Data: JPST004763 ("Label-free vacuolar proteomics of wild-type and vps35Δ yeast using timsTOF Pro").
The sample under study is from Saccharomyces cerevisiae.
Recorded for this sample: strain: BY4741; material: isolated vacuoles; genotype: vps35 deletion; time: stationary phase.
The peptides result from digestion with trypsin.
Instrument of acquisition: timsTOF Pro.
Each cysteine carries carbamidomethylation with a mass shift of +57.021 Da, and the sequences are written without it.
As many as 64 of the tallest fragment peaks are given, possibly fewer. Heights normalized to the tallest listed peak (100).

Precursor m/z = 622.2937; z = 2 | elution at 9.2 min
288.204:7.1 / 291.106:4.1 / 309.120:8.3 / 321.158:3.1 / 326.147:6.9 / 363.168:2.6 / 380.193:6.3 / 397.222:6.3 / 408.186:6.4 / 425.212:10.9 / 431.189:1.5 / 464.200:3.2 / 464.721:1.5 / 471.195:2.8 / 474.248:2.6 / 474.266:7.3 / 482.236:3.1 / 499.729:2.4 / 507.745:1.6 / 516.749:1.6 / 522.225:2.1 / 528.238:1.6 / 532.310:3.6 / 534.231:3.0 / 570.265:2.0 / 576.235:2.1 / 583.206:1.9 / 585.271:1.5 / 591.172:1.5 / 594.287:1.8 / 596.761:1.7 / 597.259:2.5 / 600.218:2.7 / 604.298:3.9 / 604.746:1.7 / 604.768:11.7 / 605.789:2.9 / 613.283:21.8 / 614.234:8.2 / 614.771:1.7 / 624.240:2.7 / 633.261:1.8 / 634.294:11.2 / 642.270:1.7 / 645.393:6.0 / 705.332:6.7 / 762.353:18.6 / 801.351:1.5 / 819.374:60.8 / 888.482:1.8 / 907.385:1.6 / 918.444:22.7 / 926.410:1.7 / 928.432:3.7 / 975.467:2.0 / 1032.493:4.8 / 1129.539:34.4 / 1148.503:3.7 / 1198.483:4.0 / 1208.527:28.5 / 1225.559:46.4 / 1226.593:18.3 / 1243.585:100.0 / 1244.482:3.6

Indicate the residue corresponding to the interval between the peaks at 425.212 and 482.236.
The spacing comes out at 57.024. That corresponds to glycine (G), residue mass 57.021.

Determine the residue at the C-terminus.
It is arginine (R).

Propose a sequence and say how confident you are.
NPNVGGACGEIR (firm)

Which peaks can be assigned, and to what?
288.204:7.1 [y(2)] / 291.106:4.1 [unassigned] / 309.120:8.3 [b(3)-NH3] / 321.158:3.1 [unassigned] / 326.147:6.9 [b(3)] / 363.168:2.6 [unassigned] / 380.193:6.3 [unassigned] / 397.222:6.3 [a(4)] / 408.186:6.4 [b(4)-NH3] / 425.212:10.9 [b(4)] / 431.189:1.5 [unassigned] / 464.200:3.2 [unassigned] / 464.721:1.5 [unassigned] / 471.195:2.8 [unassigned] / 474.248:2.6 [unassigned] / 474.266:7.3 [y(4)] / 482.236:3.1 [b(5)] / 499.729:2.4 [unassigned] / 507.745:1.6 [y(10)-H2O++] / 516.749:1.6 [y(10)++] / 522.225:2.1 [b(6)-NH3] / 528.238:1.6 [unassigned] / 532.310:3.6 [unassigned] / 534.231:3.0 [unassigned] / 570.265:2.0 [unassigned] / 576.235:2.1 [unassigned] / 583.206:1.9 [unassigned] / 585.271:1.5 [unassigned] / 591.172:1.5 [unassigned] / 594.287:1.8 [unassigned] / 596.761:1.7 [unassigned] / 597.259:2.5 [unassigned] / 600.218:2.7 [unassigned] / 604.298:3.9 [unassigned] / 604.746:1.7 [unassigned] / 604.768:11.7 [unassigned] / 605.789:2.9 [unassigned] / 613.283:21.8 [precursor-H2O++] / 614.234:8.2 [unassigned] / 614.771:1.7 [unassigned] / 624.240:2.7 [unassigned] / 633.261:1.8 [unassigned] / 634.294:11.2 [y(5)] / 642.270:1.7 [unassigned] / 645.393:6.0 [unassigned] / 705.332:6.7 [y(6)] / 762.353:18.6 [y(7)] / 801.351:1.5 [unassigned] / 819.374:60.8 [y(8)] / 888.482:1.8 [unassigned] / 907.385:1.6 [unassigned] / 918.444:22.7 [y(9)] / 926.410:1.7 [unassigned] / 928.432:3.7 [unassigned] / 975.467:2.0 [unassigned] / 1032.493:4.8 [y(10)] / 1129.539:34.4 [y(11)] / 1148.503:3.7 [unassigned] / 1198.483:4.0 [unassigned] / 1208.527:28.5 [unassigned] / 1225.559:46.4 [unassigned] / 1226.593:18.3 [unassigned] / 1243.585:100.0 [precursor] / 1244.482:3.6 [unassigned]

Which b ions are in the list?
b3, b4 and b5.

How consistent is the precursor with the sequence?
The mass error is -3.8 ppm, as the calculated m/z is 622.2960.